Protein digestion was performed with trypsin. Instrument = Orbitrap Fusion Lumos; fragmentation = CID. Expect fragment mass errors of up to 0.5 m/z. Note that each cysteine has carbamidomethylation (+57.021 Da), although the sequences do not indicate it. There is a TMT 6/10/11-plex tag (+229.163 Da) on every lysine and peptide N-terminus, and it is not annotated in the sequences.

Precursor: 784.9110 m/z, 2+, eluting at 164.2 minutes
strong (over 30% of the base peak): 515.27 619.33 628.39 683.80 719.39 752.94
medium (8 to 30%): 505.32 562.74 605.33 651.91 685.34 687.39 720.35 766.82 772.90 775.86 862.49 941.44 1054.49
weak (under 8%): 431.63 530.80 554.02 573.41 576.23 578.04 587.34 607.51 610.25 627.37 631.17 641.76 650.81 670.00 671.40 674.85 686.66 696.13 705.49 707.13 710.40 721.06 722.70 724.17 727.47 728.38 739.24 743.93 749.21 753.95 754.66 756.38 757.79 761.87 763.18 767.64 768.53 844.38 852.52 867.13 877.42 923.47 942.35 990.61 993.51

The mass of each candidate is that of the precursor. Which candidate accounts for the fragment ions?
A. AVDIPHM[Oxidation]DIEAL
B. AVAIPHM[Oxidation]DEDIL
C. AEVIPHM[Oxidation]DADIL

Choose A, AVDIPHM[Oxidation]DIEAL.

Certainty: 0.99
Assigned peaks:
505.32: b7++
515.27: b3
562.74: b8++
619.33: b9++
628.39: b4
683.80: b10++
719.39: b11++
775.86: parent-H2O++
844.38: y7
862.49: b6
923.47: y8-H2O
941.44: y8
942.35: y8 isotope
1054.49: y9